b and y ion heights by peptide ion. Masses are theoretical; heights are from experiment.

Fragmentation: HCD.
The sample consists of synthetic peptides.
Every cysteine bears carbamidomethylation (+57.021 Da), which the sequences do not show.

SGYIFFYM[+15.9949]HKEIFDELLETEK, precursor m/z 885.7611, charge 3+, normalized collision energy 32
Mz 145.061, height 40, id b2 | Mz 147.113, height 140, id y1 | Mz 276.155, height 80, id y2 | Mz 308.124, height 999, id b3 |
Mz 377.203, height 260, id y3 | Mz 421.208, height 140, id b4 | Mz 506.246, height 140, id y4 | Mz 568.277, height 50, id b5 |
Mz 619.330, height 110, id y5 | Mz 683.343, height 20, id y11(2+) | Mz 715.345, height 20, id b6 | Mz 732.414, height 80, id y6 |
Mz 766.866, height 20, id b12(2+) | Mz 815.920, height 100, id y13(2+) | Mz 861.456, height 130, id y7 | Mz 878.408, height 20, id b7 |
Mz 889.438, height 80, id y14(2+) | Mz 970.969, height 100, id y15(2+) | Mz 976.483, height 120, id y8 | Mz 1044.503, height 210, id y16(2+) |
Mz 1118.038, height 330, id y17(2+) | Mz 1123.552, height 190, id y9 | Mz 1174.580, height 90, id y18(2+) | Mz 1236.636, height 90, id y10 |
Mz 1365.678, height 130, id y11 | Mz 1493.773, height 70, id y12 | Mz 1630.832, height 40, id y13

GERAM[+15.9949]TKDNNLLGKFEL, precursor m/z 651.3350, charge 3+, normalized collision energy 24
Mz 132.102, height 333, id y1 | Mz 593.329, height 999, id y5 | Mz 623.796, height 666, id b11(2+) | Mz 680.338, height 666, id b12(2+) |
Mz 706.413, height 999, id y6 | Mz 772.896, height 666, id b14(2+) | Mz 846.430, height 333, id b15(2+)

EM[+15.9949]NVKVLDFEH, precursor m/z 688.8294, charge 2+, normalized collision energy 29
Mz 156.077, height 999, id y1 | Mz 277.085, height 100, id b2 | Mz 285.119, height 100, id y2 | Mz 380.187, height 30, id y6(2+) |
Mz 391.128, height 90, id b3 | Mz 432.188, height 180, id y3 | Mz 490.197, height 80, id b4 | Mz 547.215, height 100, id y4 |
Mz 550.790, height 60, id y9(2+) | Mz 624.308, height 60, id y10(2+) | Mz 660.299, height 140, id y5 | Mz 717.360, height 50, id b6 |
Mz 759.367, height 140, id y6 | Mz 830.444, height 20, id b7 | Mz 887.462, height 170, id y7 | Mz 945.471, height 50, id b8 |
Mz 986.531, height 30, id y8 | Mz 1092.539, height 20, id b9 | Mz 1100.573, height 40, id y9 | Mz 1221.582, height 60, id b10

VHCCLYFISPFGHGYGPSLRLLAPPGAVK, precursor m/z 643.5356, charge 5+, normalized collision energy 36
Mz 147.113, height 939, id y1 | Mz 237.135, height 639, id b2 | Mz 246.181, height 490, id y2 | Mz 279.102, height 90, id b4(2+) |
Mz 317.218, height 150, id y3 | Mz 341.222, height 60, id y10(3+) | Mz 397.165, height 410, id b3 | Mz 471.293, height 230, id y5 |
Mz 490.710, height 50, id b7(2+) | Mz 557.196, height 799, id b4 | Mz 568.345, height 899, id y6 | Mz 578.333, height 300, id y17(3+) |
Mz 597.341, height 120, id y18(3+) | Mz 646.363, height 180, id y19(3+) | Mz 659.914, height 90, id y13(2+) | Mz 670.280, height 999, id b5 |
Mz 678.714, height 749, id y20(3+) | Mz 688.425, height 260, id y14(2+) | Mz 707.725, height 500, id y21(3+) | Mz 745.420, height 170, id y22(3+) |
Mz 769.956, height 130, id y15(2+) | Mz 794.442, height 80, id y23(3+) | Mz 798.467, height 779, id y16(2+) | Mz 833.343, height 729, id b6 |
Mz 866.996, height 240, id y17(2+) | Mz 886.492, height 80, id y25(3+) | Mz 895.507, height 649, id y18(2+) | Mz 969.041, height 160, id y19(2+) |
Mz 980.412, height 360, id b7 | Mz 1017.568, height 140, id y20(2+) | Mz 1061.084, height 60, id y21(2+) | Mz 1375.842, height 70, id y14

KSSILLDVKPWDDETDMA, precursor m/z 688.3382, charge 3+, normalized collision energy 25
Mz 221.095, height 90, id y2 | Mz 416.250, height 10, id b4 | Mz 492.808, height 10, id b9(2+) | Mz 529.334, height 20, id b5 |
Mz 634.374, height 20, id b11(2+) | Mz 642.419, height 50, id b6 | Mz 691.888, height 40, id b12(2+) | Mz 749.401, height 50, id b13(2+) |
Mz 757.445, height 50, id b7 | Mz 813.922, height 80, id b14(2+) | Mz 856.514, height 60, id b8 | Mz 864.446, height 50, id b15(2+) |
Mz 880.924, height 20, id y15(2+) | Mz 921.960, height 999, id b16(2+) | Mz 984.609, height 30, id b9 | Mz 987.480, height 80, id b17(2+)

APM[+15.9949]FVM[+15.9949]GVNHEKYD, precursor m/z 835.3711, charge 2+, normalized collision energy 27
Mz 169.097, height 140, id b2 | Mz 297.108, height 120, id y2 | Mz 316.133, height 190, id b3 | Mz 425.203, height 480, id y3 |
Mz 463.201, height 270, id b4 | Mz 554.246, height 230, id y4 | Mz 562.269, height 300, id b5 | Mz 623.273, height 190, id b11(2+) |
Mz 677.808, height 60, id y11(2+) | Mz 687.321, height 999, id b12(2+) | Mz 691.305, height 220, id y5 | Mz 709.305, height 200, id b6 |
Mz 751.326, height 350, id y12(2+) | Mz 766.326, height 50, id b7 | Mz 768.852, height 919, id b13(2+) | Mz 799.853, height 879, id y13(2+) |
Mz 805.348, height 300, id y6 | Mz 865.395, height 110, id b8 | Mz 904.416, height 40, id y7 | Mz 961.437, height 380, id y8 |
Mz 979.438, height 70, id b9 | Mz 1108.473, height 450, id y9 | Mz 1116.496, height 100, id b10 | Mz 1207.541, height 260, id y10 |
Mz 1245.539, height 180, id b11 | Mz 1354.610, height 290, id y11 | Mz 1373.634, height 60, id b12 | Mz 1501.645, height 130, id y12

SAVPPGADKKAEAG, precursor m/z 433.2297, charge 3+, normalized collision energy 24
Mz 159.076, height 120, id b2 | Mz 258.145, height 40, id b3 | Mz 472.246, height 110, id y10(2+) | Mz 520.772, height 999, id y11(2+) |
Mz 570.306, height 180, id y12(2+) | Mz 605.825, height 10, id y13(2+) | Mz 943.484, height 40, id y10

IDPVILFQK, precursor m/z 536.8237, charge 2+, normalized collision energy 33
Mz 147.113, height 110, id y1 | Mz 229.118, height 260, id b2 | Mz 275.171, height 110, id y2 | Mz 326.171, height 30, id b3 |
Mz 374.242, height 40, id y6(2+) | Mz 422.240, height 310, id y3 | Mz 422.768, height 949, id y7(2+) | Mz 425.239, height 60, id b4 |
Mz 480.282, height 20, id y8(2+) | Mz 535.324, height 390, id y4 | Mz 538.324, height 50, id b5 | Mz 648.408, height 999, id y5 |
Mz 747.476, height 350, id y6 | Mz 844.529, height 649, id y7 | Mz 959.556, height 130, id y8

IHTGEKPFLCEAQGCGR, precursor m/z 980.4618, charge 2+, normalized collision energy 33
Mz 175.119, height 20, id y1 | Mz 232.140, height 20, id y2 | Mz 251.150, height 579, id b2 | Mz 352.198, height 200, id b3 |
Mz 392.171, height 20, id y3 | Mz 409.219, height 30, id b4 | Mz 449.193, height 70, id y4 | Mz 538.262, height 190, id b5 |
Mz 577.251, height 40, id y5 | Mz 647.787, height 40, id y11(2+) | Mz 666.357, height 190, id b6 | Mz 711.834, height 50, id y12(2+) |
Mz 763.410, height 10, id b7 | Mz 777.331, height 60, id y7 | Mz 804.867, height 40, id y14(2+) | Mz 855.390, height 270, id y15(2+) |
Mz 910.478, height 20, id b8 | Mz 923.920, height 210, id y16(2+) | Mz 937.361, height 130, id y8 | Mz 1023.562, height 30, id b9 |
Mz 1050.446, height 80, id y9 | Mz 1183.593, height 10, id b10 | Mz 1197.514, height 60, id y10 | Mz 1294.567, height 999, id y11 |
Mz 1312.635, height 20, id b11 | Mz 1422.662, height 130, id y12 | Mz 1511.731, height 10, id b13 | Mz 1551.704, height 30, id y13 |
Mz 1608.726, height 140, id y14 | Mz 1709.773, height 150, id y15